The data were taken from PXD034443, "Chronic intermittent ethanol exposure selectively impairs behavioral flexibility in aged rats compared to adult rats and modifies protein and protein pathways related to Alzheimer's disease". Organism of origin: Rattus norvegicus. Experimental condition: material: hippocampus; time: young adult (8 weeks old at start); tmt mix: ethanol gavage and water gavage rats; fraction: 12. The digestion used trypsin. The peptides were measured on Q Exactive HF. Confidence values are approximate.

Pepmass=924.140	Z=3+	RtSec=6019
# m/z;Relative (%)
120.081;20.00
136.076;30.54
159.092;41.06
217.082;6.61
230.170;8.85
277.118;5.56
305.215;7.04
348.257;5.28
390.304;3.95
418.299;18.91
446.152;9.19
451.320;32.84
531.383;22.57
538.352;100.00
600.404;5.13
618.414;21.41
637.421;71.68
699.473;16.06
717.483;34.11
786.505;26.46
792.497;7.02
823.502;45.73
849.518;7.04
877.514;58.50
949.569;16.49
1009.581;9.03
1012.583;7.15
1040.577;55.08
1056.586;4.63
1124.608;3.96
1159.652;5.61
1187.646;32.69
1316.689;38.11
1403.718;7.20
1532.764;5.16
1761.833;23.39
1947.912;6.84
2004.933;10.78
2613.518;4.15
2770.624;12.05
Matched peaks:
- y1, 451.320
- y2, 538.352
- y3, 637.421
- y4, 823.502
- y5, 1009.581
- y6, 1124.608
- b1, 418.299
- b2, 531.383
- b3, 618.414
- b4, 717.483
- b5, 877.514
- b6, 1040.577
- b7, 1187.646
- b8, 1316.689
- b9, 1403.718
- b10, 1532.764
- b12, 1761.833
- b13, 1947.912
- b3-H2O, 600.404
- b4-H2O, 699.473
- a1, 390.304
- a5, 849.518
- a6, 1012.583
- a7, 1159.652
- internal-ES, 217.082
- internal-FE, 277.118
- internal-SEND, 446.152
- F immonium, 120.081
- Y immonium, 136.076
- W immonium, 159.092
- whole tag, 305.215
Best hit: [+304.2071]-LISVC[+57.0215]YFESENDWWVSK[+304.2071], probability 99%
Modified residues: a TMTpro tag on the N-terminus, carbamidomethylation on C5 and a TMTpro tag on K17; Calculated mass: 2769.3969 Da; Cleavages seen: 16 of 16; From protein: Actin-related protein 2/3 complex subunit 1A (Arpc1a, Q99PD4)